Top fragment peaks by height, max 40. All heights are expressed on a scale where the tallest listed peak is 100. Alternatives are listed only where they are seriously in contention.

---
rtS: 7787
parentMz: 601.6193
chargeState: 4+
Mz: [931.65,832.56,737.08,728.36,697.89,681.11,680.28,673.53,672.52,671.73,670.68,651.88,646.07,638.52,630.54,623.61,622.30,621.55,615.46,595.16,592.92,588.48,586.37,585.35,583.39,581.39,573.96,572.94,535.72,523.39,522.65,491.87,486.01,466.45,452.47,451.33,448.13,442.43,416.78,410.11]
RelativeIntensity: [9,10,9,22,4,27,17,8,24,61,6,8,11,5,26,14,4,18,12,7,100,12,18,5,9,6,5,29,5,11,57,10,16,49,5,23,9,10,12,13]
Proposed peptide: [+304.2071]-ITLEAVLNTTC[+57.0215]K[+304.2071]K[+304.2071], probability 99%
Mods: a TMTpro tag on the N-terminus, carbamidomethylation on C11, a TMTpro tag on K12 and a TMTpro tag on K13 | Calculated mass: 2402.4389 Da | Matched intensity: 40% | Bonds covered: 6 of 12 | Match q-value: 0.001 | Species: Homo sapiens | Residues the ladder does not order: I1-A5, L7-T9
Identified fragments: 442.43 y2^2+, 451.33 y1, 452.47 y1 isotope, 466.45 b6^2+, 491.87 y7^3+, 522.65 b7^2+ or y3^2+, 572.94 y4^2+, 621.55 b9-H2O^2+, 630.54 b9^2+, 681.11 b10^2+, 737.08 y7^2+, 832.56 b5, 931.65 b6

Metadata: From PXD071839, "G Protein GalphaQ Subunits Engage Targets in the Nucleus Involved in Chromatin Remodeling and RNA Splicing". Taxon: Homo sapiens. Recorded for this sample: strain: HEK293A; material: cells; extract: streptavidin pulldown of biotinylated proteins; multiplexed conditions: Galphaq(Q209L)-TurboID, Galphaq(wild type)-TurboID, TurboID-CaaX control. Proteolysis was carried out with trypsin. The peptide ions were fragmented by CID; the mass spectrometer was Orbitrap Fusion. Fragment masses are of low resolution, good to about 0.5 m/z.